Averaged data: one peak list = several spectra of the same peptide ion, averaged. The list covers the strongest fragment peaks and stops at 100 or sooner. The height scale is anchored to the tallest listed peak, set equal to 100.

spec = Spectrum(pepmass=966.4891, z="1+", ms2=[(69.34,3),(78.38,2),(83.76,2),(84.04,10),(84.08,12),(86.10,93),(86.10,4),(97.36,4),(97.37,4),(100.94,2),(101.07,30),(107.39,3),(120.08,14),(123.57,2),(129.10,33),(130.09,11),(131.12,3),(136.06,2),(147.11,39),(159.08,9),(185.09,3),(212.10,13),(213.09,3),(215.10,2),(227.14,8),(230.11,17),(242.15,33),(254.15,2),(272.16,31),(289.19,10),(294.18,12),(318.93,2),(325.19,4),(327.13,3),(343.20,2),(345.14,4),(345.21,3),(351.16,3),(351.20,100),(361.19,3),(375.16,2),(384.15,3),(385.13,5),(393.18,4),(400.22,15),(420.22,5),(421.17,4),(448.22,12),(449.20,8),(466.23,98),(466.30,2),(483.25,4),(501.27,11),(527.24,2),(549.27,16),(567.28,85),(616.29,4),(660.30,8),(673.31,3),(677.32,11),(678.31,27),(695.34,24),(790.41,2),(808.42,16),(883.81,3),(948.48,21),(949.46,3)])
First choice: SAIQTN(deam)GFK (99%)
Modifications: deamidation on N6 | Formula: C42H67N11O15 | Monoisotopic mass: 965.4818 Da | Matched intensity: 88% | Backbone bonds with an ion: 7 of 8 | Organism: Escherichia coli | Stretches of unproven order: S1-A2
Peak identities: y3 = 351.20 | y4 = 466.23 | Imm-L/I = 86.10 | y5 = 567.28 | y1 = 147.11 | y1-H2O = 129.10 | internal IQ = 242.15 | b3 = 272.16 | Imm-Q = 101.07 | y6-NH3 = 678.31 | y6 = 695.34 | prec-H2O = 948.48 | internal QT = 230.11 | y5-H2O = 549.27 | y7 = 808.42 | b4 = 400.22 | Imm-F = 120.08 | internal QT-H2O = 212.10 | y4-H2O = 448.22 | y2 = 294.18 | Imm-K-NH3 = 84.08 | b5 = 501.27 | y6-H2O = 677.32 | Imm-Q-NH3 = 84.04 | b2 = 159.08 | y4-NH3 = 449.20 | b6 = 616.29 | internal TN(deam)GF = 421.17 | b5-H2O = 483.25 | internal IQT-H2O = 325.19 | internal QTN(deam) = 345.14 | internal QTN(deam)-H2O = 327.13 | b7 = 673.31 | prec-NH3 = 949.46 | y7-H2O = 790.41 | internal IQT = 343.20

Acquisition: Sample organism: Escherichia coli. The method of fragmentation was HCD.